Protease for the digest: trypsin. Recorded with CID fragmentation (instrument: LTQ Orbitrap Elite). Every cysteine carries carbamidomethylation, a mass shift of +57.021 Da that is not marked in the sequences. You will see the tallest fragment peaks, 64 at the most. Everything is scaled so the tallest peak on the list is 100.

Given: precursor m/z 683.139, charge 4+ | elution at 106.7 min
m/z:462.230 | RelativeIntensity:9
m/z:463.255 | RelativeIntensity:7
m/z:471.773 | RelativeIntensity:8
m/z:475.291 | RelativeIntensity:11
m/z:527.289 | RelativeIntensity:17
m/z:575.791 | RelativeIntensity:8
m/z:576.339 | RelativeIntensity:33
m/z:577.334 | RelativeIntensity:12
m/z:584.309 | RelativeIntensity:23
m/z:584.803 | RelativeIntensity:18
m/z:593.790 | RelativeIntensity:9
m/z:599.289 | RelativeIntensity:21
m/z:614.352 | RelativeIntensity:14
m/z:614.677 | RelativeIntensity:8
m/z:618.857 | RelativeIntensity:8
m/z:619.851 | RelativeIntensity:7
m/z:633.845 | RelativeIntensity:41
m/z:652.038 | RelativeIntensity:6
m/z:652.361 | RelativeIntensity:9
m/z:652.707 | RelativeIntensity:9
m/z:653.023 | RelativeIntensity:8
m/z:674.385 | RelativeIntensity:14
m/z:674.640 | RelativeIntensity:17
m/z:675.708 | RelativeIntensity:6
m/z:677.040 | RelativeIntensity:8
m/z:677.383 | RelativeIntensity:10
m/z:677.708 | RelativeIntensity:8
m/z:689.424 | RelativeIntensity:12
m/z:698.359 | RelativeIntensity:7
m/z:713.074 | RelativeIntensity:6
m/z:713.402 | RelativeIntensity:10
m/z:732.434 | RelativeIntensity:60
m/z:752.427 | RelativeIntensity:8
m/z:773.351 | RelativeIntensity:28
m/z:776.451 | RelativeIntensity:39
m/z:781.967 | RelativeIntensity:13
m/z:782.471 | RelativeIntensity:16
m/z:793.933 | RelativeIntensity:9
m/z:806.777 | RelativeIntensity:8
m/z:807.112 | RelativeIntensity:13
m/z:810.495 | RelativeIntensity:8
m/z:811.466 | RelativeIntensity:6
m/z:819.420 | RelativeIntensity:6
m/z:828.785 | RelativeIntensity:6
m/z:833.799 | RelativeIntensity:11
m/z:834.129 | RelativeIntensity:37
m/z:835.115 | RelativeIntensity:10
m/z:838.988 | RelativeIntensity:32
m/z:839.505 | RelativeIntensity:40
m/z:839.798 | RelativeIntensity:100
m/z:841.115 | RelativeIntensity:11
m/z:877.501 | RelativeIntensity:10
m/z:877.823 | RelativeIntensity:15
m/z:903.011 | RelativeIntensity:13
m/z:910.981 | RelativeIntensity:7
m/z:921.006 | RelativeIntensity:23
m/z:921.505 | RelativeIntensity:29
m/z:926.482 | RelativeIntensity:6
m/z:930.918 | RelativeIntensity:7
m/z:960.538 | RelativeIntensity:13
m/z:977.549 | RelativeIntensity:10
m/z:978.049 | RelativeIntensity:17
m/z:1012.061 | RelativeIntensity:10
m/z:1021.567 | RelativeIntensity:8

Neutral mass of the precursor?
2728.527 Da, from (m/z − 1.00728) × 4.

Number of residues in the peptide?
It has 24 residues.

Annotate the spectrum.
y22³⁺ = 839.798; y13²⁺ = 732.434; b11²⁺ = 633.845; y7 = 776.451; y5 = 576.339; y15²⁺ = 838.988; b16²⁺ iso1 = 921.505; b16²⁺ = 921.006; b10²⁺ = 584.309; b17²⁺ iso1 = 978.049; b9²⁺ = 527.289; y14²⁺ iso1 = 782.471; b12-H2O²⁺ = 674.385; y16²⁺ = 903.011; y14²⁺ = 781.967; y21³⁺ iso1 = 807.112; y17²⁺ = 960.538; y6 = 689.424; y4 = 475.291; b18-H2O²⁺ = 1012.061; b17²⁺ = 977.549; y23³⁺ = 877.501; b20³⁺ = 752.427; b10-NH3²⁺ = 575.791; y21³⁺ = 806.777; b7 = 810.495; b8²⁺ = 463.255; b17³⁺ = 652.038

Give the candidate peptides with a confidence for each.
1) VLVRVDQDQNVVHPQLLSLTSQLK (almost certain)

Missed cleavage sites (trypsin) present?
n = 1; after R4.

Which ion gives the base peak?
Ion y22³⁺ is the peak at m/z 839.798: the last 22 residues (VRVDQDQNVVHPQLLSLTSQLK), charge 3+.

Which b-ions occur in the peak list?
b7, b8, b9, b10, b11, b16, b17 and b20.

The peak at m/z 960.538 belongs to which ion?
The peak at m/z 960.538 is the ion y17²⁺, which here means the last 17 residues (DQNVVHPQLLSLTSQLK), charge 2+.